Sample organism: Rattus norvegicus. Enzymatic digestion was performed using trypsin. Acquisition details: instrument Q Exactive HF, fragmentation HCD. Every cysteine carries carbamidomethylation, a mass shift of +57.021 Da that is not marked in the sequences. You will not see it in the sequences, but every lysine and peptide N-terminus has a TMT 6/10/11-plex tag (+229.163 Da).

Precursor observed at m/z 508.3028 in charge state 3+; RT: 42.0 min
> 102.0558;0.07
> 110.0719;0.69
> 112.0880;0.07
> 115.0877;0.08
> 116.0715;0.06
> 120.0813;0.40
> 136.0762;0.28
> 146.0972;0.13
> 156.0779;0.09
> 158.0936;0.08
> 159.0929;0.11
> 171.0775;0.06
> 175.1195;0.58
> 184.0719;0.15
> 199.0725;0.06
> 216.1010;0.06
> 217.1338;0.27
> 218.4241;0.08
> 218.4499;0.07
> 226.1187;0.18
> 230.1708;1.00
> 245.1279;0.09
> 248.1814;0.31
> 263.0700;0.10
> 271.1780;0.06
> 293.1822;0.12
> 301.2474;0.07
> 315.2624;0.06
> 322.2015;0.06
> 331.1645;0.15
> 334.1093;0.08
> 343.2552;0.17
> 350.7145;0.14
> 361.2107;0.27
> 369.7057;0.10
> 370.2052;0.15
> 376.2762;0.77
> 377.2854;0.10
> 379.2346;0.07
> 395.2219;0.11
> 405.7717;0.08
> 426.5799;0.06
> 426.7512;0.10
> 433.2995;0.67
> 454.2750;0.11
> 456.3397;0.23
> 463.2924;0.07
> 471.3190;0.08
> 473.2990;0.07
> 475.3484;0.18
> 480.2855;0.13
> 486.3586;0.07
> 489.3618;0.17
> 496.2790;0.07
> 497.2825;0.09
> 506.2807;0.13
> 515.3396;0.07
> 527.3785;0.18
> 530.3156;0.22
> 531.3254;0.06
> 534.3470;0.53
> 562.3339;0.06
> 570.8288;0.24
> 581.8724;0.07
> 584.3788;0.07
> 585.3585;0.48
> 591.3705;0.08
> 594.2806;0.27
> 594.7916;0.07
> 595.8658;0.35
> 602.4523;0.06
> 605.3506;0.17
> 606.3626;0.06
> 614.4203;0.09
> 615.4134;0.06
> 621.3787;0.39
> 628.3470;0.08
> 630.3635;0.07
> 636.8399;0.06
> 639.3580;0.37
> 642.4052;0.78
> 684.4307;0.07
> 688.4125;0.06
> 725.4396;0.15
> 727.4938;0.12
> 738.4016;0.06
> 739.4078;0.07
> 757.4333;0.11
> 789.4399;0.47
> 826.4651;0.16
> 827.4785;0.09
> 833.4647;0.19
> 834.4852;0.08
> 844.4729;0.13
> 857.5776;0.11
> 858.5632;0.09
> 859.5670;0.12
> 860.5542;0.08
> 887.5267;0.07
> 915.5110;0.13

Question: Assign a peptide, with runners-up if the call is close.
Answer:
1) LLADM(+15.99)LSTGK, confident

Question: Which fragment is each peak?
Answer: 230.17 [whole tag]; 315.26 [a(1)]; 334.11 [int(ADM(+15.99))]; 343.26 [b(1)]; 376.28 [y(1)]; 433.30 [y(2)]; 456.34 [b(2)]; 527.38 [b(3)]; 534.35 [y(3)]; 621.38 [y(4)]; 642.41 [b(4)]; 725.44 [b(5)-64]; 789.44 [b(5)]